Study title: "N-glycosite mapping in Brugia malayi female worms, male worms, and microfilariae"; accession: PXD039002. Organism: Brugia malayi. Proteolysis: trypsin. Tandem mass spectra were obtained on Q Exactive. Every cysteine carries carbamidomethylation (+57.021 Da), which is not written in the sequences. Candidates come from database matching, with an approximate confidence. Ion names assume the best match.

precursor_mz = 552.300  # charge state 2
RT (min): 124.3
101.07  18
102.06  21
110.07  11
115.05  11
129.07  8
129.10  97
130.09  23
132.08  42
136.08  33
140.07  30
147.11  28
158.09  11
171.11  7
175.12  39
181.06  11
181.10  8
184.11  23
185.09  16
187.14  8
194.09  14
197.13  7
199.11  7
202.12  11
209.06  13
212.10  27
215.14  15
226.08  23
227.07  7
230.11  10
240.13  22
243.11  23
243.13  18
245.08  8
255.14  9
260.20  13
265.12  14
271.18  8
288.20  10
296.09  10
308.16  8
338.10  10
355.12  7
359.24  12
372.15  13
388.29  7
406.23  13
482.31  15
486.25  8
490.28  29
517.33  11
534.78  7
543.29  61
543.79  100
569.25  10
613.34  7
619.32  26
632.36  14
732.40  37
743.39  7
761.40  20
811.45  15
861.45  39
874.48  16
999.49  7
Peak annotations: y1 +K 147.11 | y2 +L 260.20 | y3 +K 388.29 | y4 +E 517.33 | y5 +D 632.36 | y6 +E 761.40 | y7 +I 874.48 | b2 +QT 230.11 | y1-H2O 129.10 | y1-NH3 130.09 | y6-H2O 743.39 | b2-H2O 212.10 | b5-H2O 569.25 | a1 101.07 | a2 202.12 | parent-H2O++ 543.29 | parent-NH3++ 543.79 | internal DEKL 486.25 | imm. E 102.06
Candidate peptides:
* QTIEDEKLK | confident
Monoisotopic mass: 1102.5870 Da; Matched intensity: 42%; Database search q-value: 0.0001; Precursor neutral mass: 1102.585 Da; Residues the ladder does not order: Q1-T2
Probably mixed in: NQELEMALR, 2+, precursor 552.28. Ions: y1 175.12 | b2 243.11 | y2 288.20 | y3 359.24 | b3 372.15 | y4 490.28 | y5 619.32 | y6 732.40 | y7 861.45